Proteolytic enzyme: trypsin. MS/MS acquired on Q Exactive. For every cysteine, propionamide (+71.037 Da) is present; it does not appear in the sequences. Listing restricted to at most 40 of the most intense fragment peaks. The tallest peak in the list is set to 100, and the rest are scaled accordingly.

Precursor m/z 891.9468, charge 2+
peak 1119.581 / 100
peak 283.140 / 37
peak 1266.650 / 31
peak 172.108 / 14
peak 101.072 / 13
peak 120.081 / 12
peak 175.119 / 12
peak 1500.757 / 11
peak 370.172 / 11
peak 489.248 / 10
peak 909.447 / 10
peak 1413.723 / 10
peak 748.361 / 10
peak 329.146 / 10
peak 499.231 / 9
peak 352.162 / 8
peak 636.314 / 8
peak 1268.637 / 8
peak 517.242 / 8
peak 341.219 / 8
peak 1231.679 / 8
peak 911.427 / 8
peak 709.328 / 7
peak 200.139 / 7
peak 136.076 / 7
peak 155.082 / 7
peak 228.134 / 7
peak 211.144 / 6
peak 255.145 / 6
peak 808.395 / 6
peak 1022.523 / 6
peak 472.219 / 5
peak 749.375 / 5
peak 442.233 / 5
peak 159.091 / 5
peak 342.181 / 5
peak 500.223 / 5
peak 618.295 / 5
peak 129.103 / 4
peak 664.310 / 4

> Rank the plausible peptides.
PGQSFFPLTVNYQER - 99%

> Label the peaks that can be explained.
Imm-Q 101.072; Imm-F 120.081; Imm-Y 136.076; b2 155.082; y1 175.119; int. PL 211.144; a3 255.145; b3 283.140; b4-H2O 352.162; b4 370.172; a5 489.248; b5-H2O 499.231; b5 517.242; a6 636.314; b6 664.310; y5 709.328; y6 808.395; y7 909.447; y8 1022.523; y9 1119.581; y10 1266.650; y11 1413.723; y12 1500.757